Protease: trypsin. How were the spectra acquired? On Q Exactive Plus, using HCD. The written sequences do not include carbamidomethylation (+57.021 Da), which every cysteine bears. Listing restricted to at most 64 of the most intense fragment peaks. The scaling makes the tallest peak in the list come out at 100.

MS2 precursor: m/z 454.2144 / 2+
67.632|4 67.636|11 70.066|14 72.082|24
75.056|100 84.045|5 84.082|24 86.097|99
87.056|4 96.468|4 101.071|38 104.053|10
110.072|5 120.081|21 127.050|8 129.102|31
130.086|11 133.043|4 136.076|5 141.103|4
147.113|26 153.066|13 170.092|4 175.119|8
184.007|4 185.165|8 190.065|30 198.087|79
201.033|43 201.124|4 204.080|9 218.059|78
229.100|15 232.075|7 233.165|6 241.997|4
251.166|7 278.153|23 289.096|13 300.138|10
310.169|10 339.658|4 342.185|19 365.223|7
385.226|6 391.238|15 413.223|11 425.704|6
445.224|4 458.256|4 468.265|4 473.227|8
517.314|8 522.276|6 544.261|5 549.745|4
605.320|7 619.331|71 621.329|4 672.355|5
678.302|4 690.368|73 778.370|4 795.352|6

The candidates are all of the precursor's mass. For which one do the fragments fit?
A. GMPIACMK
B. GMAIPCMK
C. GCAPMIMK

Candidate C: GCAPMIMK.

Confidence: 99%
Marked peaks:
70.066,imm. P
84.082,imm. K-NH3
86.097,imm. L/I
104.053,imm. M
129.102,y1-H2O
130.086,y1-NH3
133.043,imm. C(cam)
147.113,y1
190.065,a2
204.080,int(CA-CO)
218.059,b2
229.100,int(PM)
232.075,int(CA)
278.153,y2
289.096,b3
300.138,int(APM)
310.169,y5++
342.185,int(PMI)
391.238,y3
413.223,int(APMI)
425.704,y7++
473.227,int(PMIM)
522.276,y4
619.331,y5
690.368,y6